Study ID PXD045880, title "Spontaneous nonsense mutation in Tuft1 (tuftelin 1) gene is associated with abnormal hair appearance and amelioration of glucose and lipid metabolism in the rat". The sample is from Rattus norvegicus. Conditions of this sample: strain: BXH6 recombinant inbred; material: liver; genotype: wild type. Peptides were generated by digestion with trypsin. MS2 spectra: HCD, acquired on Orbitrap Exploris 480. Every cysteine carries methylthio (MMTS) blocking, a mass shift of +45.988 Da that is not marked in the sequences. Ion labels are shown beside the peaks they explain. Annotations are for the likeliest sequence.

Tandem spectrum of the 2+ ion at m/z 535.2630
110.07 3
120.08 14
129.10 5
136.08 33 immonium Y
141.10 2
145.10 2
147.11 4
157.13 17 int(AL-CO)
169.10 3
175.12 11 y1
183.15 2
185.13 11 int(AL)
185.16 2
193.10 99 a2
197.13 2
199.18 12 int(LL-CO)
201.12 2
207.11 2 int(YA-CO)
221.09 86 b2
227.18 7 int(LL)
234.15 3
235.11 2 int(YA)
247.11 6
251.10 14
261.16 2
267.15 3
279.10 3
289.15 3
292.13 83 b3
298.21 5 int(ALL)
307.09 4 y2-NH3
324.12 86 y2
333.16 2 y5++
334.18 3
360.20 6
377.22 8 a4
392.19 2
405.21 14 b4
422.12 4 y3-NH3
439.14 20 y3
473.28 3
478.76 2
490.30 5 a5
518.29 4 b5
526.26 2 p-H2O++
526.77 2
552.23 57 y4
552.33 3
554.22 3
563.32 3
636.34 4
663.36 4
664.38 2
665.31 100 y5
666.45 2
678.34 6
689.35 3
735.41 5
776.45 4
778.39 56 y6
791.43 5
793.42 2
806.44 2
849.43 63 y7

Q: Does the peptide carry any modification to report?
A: The answer is no.

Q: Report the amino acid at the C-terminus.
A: R, that is, arginine.

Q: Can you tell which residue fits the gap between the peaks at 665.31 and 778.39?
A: With a residue mass of 113.08, leucine or isoleucine (L/I) matches the gap of 113.08.

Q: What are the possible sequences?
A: GYALLIDCR [0.99]